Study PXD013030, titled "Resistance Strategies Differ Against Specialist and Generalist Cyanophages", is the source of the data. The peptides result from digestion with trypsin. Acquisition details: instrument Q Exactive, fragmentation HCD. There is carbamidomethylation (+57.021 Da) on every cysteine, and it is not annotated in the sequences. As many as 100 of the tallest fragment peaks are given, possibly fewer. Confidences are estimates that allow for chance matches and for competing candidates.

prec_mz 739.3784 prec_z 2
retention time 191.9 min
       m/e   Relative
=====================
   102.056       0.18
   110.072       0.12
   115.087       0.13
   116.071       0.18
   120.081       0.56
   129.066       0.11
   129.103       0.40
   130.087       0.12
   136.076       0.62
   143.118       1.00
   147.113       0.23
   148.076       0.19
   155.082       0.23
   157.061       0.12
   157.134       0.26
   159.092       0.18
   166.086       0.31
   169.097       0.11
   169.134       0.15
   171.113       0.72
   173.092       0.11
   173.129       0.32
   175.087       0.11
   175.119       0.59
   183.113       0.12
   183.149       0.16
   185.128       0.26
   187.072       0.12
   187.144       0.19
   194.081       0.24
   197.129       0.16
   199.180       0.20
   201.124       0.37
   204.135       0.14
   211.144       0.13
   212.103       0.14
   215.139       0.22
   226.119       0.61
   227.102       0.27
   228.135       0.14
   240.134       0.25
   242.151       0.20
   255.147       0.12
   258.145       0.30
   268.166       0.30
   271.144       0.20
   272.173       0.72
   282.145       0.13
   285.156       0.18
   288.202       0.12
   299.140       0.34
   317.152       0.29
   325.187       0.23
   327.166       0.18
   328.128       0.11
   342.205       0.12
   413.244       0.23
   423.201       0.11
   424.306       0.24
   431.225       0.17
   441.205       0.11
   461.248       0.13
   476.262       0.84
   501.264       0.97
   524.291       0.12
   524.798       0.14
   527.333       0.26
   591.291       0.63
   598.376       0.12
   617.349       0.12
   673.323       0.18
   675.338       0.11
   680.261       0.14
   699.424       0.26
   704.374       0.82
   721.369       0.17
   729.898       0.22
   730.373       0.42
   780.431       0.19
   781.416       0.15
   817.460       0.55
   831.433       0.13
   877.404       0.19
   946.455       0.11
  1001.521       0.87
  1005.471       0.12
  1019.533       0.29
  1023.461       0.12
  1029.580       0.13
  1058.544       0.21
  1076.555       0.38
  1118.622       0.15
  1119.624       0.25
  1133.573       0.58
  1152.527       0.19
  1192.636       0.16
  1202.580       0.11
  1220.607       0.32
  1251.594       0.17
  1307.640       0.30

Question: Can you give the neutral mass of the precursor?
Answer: Using (m/z − 1.00728) × 2, the mass is 1476.742 Da.

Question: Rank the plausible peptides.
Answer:
* GLSSGGW[+15.9949]LLDGFPR	0.90

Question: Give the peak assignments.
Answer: imm(F) at 120.081, a2 at 143.118, imm(W) at 159.092, b2 at 171.113, internal LS-CO at 173.129, y1 at 175.119, internal LS-H2O at 183.113, internal LS at 201.124, b3-H2O at 240.134, y2-NH3 at 255.147, b3 at 258.145, y2 at 272.173, b4-H2O at 327.166, internal LLD at 342.205, b6-H2O at 441.205, y4 at 476.262, y8-H2O^2 at 501.264, y5 at 591.291, y6 at 704.374, p-H2O^2 at 730.373, y7 at 817.460, y8-H2O at 1001.521, y8 at 1019.533, y9-H2O at 1058.544, y9 at 1076.555, y10 at 1133.573, y11 at 1220.607, y12 at 1307.640

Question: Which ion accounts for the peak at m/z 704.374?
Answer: The ion at m/z 704.374 is y6, corresponding to the last 6 residues (LDGFPR), charge 1+.